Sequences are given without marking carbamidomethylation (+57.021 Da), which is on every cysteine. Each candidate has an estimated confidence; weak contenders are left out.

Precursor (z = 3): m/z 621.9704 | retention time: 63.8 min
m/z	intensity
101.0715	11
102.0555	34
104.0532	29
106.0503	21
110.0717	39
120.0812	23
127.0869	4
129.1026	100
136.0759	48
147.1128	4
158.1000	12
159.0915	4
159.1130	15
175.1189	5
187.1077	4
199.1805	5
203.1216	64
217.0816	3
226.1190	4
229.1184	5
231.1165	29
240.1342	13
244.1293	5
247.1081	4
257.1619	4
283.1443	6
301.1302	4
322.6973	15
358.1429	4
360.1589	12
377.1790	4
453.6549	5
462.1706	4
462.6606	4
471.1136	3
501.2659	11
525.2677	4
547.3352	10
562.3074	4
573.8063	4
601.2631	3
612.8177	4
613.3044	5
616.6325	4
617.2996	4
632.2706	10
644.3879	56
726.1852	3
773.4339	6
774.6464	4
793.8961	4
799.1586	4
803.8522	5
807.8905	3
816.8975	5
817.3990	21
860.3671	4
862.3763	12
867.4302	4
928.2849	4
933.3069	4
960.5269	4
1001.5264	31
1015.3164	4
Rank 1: MVEMQKDPMEPPRFK selected as M+1 (confidence 90%)
Modified residues: none
Formula: C81H131N21O23S3
Theoretical neutral mass: 1861.8889 Da
Explained intensity: 61%
Neutral mass: 1862.889 Da (M+1 peak)
Residues whose order the peaks leave open: M1-V2, M4-D7, P8-M9, P12-F14
Assignments:
- 129.1026: y1-H2O
- 203.1216: a2
- 644.3879: y5
- 102.0555: immonium E
- 1001.5264: y8
- 231.1165: b2
- 104.0532: immonium M
- 120.0812: immonium F
- 817.3990: y13²⁺+i
- 322.6973: y5²⁺
- 360.1589: b3
- 862.3763: b7
- 101.0715: immonium Q
- 501.2659: y8²⁺
- 547.3352: y4
- 773.4339: y6
- 816.8975: y13²⁺
- 147.1128: y1
- 358.1429: internal-PME
- 807.8905: y13-H2O²⁺

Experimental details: Sample from Homo sapiens. Experimental condition: strain: K562; material: cytoplasmic fraction; extract: total protein; method: nanoLC-MS/MS Q Exactive Plus, data-dependent. enzyme=trypsin. Fragmentation method: HCD.